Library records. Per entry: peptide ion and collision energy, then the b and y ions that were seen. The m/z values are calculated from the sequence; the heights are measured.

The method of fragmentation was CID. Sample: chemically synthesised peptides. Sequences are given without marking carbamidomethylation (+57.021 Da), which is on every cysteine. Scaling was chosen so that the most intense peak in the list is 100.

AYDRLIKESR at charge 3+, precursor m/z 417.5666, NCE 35
175.1190 37 y1
235.1077 12 b2
253.6215 5 b4^2
260.1479 13 y4^2
262.1510 41 y2
310.1635 5 b5^2
316.6899 9 y5^2
350.1347 14 b3
366.7056 7 b6^2
373.2320 18 y6^2
391.1936 67 y3
430.7531 6 b7^2
451.2825 53 y7^2
495.2744 29 b8^2
506.2358 14 b4
508.7960 100 y8^2
519.2885 59 y4
538.7904 7 b9^2
590.3276 42 y9^2
619.3198 23 b5
632.3726 4 y5
732.4039 26 b6
860.4988 2 b7

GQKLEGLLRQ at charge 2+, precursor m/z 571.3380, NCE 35
186.0873 6 b2
303.1775 12 y2
314.1823 9 b3
414.7505 1 y7^2
416.2616 19 y3
427.2664 36 b4
478.7980 86 y8^2
498.3035 53 b9^2
529.3456 8 y4
542.8273 3 y9^2
556.3090 22 b5
586.3671 64 y5
613.3304 2 b6
715.4097 100 y6
726.4145 8 b7
828.4938 97 y7
839.4985 8 b8
956.5887 19 y8
995.5997 7 b9

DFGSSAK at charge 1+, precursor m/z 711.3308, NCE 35
218.1499 3 y2
263.1026 4 b2
305.1819 10 y3
320.1241 5 b3
392.2140 6 y4
407.1561 5 b4
449.2354 17 y5
494.1881 4 b5
565.2253 15 b6
596.3038 100 y6